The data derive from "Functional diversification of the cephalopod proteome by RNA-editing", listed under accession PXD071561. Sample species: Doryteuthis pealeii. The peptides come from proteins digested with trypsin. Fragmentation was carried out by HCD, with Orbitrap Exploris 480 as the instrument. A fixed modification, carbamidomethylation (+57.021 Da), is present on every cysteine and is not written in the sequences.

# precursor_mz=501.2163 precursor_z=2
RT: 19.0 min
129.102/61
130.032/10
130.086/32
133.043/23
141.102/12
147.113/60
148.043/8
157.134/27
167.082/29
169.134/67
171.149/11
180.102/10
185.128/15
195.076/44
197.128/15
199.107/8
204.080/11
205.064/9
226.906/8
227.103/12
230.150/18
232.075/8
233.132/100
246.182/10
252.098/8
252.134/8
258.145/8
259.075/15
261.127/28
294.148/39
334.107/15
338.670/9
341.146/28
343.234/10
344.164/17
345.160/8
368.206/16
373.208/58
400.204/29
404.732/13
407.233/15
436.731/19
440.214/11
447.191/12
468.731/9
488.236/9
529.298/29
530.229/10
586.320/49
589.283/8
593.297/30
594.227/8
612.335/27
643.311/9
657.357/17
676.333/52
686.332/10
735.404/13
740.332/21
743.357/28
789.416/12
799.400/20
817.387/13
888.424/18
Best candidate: (-17.03)-QM(+15.99)GPTDPEK 0.99
Theoretical neutral mass: 1000.4172 Da; Precursor mass error: +0.9 ppm; Explained intensity: 25%; Backbone bonds with an ion: 6 of 8; Observed mass: 1000.418 Da; Residues the ladder does not order: Q1-M2, P7-E8
Explained peaks: y1 = 147.113, y3 = 373.208, y4 = 488.236, y5 = 589.283, y6 = 686.332, y7 = 743.357, b2 = 259.075, y1-H2O = 129.102, y1-NH3 = 130.086, y2-H2O = 258.145, b2-CH4SO = 195.076, b3-CH4SO = 252.098
Further peaks fit a co-eluting peptide: IACAPQDVK, charge 2, m/z 501.26; its peaks: b2 = 185.128, y2 = 246.182, b3 = 345.160, y5 = 586.320, y6 = 657.357, y7 = 817.387, y8 = 888.424